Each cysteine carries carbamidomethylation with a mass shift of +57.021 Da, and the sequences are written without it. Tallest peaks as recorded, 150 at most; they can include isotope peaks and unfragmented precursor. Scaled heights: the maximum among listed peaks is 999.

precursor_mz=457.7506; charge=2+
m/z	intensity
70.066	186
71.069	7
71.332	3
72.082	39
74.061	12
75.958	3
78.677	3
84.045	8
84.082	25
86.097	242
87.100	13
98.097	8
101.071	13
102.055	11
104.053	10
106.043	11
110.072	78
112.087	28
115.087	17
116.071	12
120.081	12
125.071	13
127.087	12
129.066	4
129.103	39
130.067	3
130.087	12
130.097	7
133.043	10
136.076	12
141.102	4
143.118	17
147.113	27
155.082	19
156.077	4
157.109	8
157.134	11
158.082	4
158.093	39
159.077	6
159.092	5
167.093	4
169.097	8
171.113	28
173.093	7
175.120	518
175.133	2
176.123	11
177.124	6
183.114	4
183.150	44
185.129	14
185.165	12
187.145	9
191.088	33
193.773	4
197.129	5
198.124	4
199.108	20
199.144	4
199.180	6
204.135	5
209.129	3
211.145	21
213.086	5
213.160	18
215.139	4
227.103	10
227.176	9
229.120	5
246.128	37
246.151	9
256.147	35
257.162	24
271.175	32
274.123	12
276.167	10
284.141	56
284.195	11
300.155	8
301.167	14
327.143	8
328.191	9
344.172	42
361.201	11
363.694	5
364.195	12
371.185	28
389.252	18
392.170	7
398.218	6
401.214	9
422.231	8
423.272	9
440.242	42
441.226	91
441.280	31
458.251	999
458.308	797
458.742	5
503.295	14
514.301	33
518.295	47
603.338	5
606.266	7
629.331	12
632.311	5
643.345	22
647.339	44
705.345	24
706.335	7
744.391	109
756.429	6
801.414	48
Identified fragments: {"175.120": "y1", "276.167": "y2", "389.252": "y3", "518.295": "y4", "647.339": "y5", "744.391": "y6", "801.414": "y7", "401.214": "y7^2", "171.113": "b2", "157.109": "y1-H2O", "158.093": "y1-NH3", "629.331": "y5-H2O", "363.694": "y6-H2O^2", "143.118": "a2", "127.087": "int GP-CO", "155.082": "int GP", "187.145": "int IT-CO", "197.129": "int IT-H2O", "199.108": "int PE-CO", "215.139": "int IT", "227.103": "int PE", "70.066": "Imm-P", "74.061": "Imm-T", "84.045": "Imm-E-H2O", "86.097": "Imm-L/I", "102.055": "Imm-E", "112.087": "Imm-R-NH3", "71.069": "Imm-P+i", "87.100": "Imm-L/I+i", "176.123": "y1+i"}
Rank 1: LGPEEITR
Estimated confidence: 0.99
Mods: none
Molecular formula: C39H67N11O14
Theoretical neutral mass: 913.4869 Da
Mass error: -0.3 ppm
Intensity explained: 33%
Bonds covered: 7 of 7
Organism: Streptomyces rimosus
Neutral mass: 913.487 Da

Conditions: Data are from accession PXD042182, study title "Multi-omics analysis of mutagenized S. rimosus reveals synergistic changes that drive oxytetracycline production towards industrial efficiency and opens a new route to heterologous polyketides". The sample comes from Streptomyces rimosus subsp. rimosus. Sample conditions: material: cells. Cleaved with trypsin. Run on Q Exactive HF. Note that fragments of known charge are reported as if singly charged.